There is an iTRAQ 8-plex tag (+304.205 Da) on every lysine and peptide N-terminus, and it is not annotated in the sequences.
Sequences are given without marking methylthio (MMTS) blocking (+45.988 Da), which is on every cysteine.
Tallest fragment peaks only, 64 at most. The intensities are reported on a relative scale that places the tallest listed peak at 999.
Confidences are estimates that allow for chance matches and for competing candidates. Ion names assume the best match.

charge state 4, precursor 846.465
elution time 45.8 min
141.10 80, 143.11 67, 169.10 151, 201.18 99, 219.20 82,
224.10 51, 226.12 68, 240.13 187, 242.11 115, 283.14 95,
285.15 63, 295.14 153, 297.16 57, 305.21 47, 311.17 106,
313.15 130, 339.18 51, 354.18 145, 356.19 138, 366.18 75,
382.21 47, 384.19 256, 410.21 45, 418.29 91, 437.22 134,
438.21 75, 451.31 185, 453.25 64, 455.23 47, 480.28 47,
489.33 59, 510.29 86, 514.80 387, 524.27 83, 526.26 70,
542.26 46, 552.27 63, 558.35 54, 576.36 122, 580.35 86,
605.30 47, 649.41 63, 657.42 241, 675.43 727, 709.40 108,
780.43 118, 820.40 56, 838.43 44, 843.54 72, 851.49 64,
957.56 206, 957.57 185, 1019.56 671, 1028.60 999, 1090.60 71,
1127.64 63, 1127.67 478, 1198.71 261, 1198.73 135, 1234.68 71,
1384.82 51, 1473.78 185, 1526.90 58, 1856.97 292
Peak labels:
451.31: y1
580.35: y2
709.40: y3
780.43: y4
851.49: y5
1019.56: y7
510.29: y7²⁺
1090.60: y8
1473.78: y13
1856.97: y18
418.29: b1
489.33: b2
576.36: b3
675.43: b4
843.54: b6
957.57: b8
1028.60: b9
1127.67: b10
1198.71: b11
1384.82: b13
1526.90: b15
382.21: y4-NH3²⁺
453.25: y6-NH3²⁺
558.35: b3-H2O
657.42: b4-H2O
141.10: internal PA-CO
169.10: internal PA
226.12: internal PAG
240.13: internal AAP
242.11: internal PGS
283.14: internal PAGG
285.15: internal GGAV
297.16: internal AAPG
311.17: internal AAPA
313.15: internal APGS
354.18: internal PAGGA
384.19: internal PGSAA
Peptide call: LASVPAGGAVAVSAAPGSAAPAAGSAPAAAEEK (confidence 0.99)
Modified residues: only the fixed ones; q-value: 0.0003; Protein's organism: Homo sapiens; Neutral mass: 3381.831 Da; Order not shown by the fragments: P5-A6, V12-S13, P16-A20, P21-S25, P27-A28

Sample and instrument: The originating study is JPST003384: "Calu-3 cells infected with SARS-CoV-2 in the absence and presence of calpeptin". Sample organism: Homo sapiens. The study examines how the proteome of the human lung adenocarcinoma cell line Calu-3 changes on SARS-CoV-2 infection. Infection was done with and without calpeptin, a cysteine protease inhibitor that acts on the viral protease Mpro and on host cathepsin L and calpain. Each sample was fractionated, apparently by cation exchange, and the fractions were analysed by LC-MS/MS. The sample: strain: Calu-3; material: cells. Proteins were cut into peptides with trypsin. Which instrument? TripleTOF 5600.